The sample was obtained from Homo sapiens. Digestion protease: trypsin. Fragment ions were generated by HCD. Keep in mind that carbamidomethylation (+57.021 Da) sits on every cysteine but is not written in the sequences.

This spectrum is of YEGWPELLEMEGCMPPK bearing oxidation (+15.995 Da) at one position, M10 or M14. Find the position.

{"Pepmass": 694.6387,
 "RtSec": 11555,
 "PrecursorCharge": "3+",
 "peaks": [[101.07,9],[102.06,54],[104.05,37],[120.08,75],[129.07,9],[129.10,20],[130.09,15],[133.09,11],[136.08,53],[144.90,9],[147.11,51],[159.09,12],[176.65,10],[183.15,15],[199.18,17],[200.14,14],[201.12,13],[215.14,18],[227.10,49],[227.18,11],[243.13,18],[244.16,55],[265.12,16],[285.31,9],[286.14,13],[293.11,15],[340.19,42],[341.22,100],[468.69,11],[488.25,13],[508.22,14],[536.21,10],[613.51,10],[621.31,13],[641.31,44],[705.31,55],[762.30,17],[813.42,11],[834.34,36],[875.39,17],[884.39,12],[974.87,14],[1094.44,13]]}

The site of modification is M14; the peptide is YEGWPELLEMEGCM(ox)PPK. M14, not M10, is consistent with y4 at 488.25, y6 at 705.31 and y7 at 834.34.

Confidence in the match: 99%
Peaks accounted for:
* 147.11 = y1
* 244.16 = y2
* 341.22 = y3
* 488.25 = y4
* 705.31 = y6
* 834.34 = y7
* 1094.44 = y9
* 293.11 = b2
* 536.21 = b4
* 762.30 = b6
* 875.39 = b7
* 129.10 = y1-H2O
* 130.09 = y1-NH3
* 641.31 = y6-CH4SO
* 265.12 = a2
* 508.22 = a4
* 199.18 = int LL-CO
* 215.14 = int EL-CO
* 227.10 = int PE
* 227.18 = int LL
* 243.13 = int EL
* 340.19 = int PEL
* 102.06 = E immonium
* 104.05 = M immonium
* 136.08 = Y immonium
* 159.09 = W immonium